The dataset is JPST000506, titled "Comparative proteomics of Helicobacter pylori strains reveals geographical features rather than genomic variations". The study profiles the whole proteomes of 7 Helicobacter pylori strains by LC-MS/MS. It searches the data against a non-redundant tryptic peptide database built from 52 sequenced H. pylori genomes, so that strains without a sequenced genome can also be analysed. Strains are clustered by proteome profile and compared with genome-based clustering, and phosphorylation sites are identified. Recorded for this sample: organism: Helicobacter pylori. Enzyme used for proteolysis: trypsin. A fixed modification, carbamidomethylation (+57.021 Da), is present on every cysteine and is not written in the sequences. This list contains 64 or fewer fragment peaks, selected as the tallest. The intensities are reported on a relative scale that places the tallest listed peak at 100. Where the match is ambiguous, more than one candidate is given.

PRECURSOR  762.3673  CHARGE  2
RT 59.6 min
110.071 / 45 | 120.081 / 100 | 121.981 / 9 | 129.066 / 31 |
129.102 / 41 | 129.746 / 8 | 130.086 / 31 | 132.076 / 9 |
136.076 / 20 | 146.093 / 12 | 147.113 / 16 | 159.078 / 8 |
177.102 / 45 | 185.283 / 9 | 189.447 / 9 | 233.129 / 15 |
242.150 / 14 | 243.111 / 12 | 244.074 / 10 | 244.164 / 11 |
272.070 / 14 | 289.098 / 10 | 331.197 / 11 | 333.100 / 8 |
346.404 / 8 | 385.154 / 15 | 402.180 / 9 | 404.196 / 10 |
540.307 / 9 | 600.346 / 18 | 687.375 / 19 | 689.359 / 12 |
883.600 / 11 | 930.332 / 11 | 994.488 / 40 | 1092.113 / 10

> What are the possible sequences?
QCLQAFSPNFSPK [0.99]

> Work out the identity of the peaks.
120.08 → imm. F
129.10 → y1-H2O+
130.09 → y1-NH3+
147.11 → y1+
244.16 → y2+
272.07 → b2-NH3+
289.10 → b2+
331.20 → y3+
385.15 → b3-NH3+
402.18 → b3+
689.36 → y6+
994.49 → y9+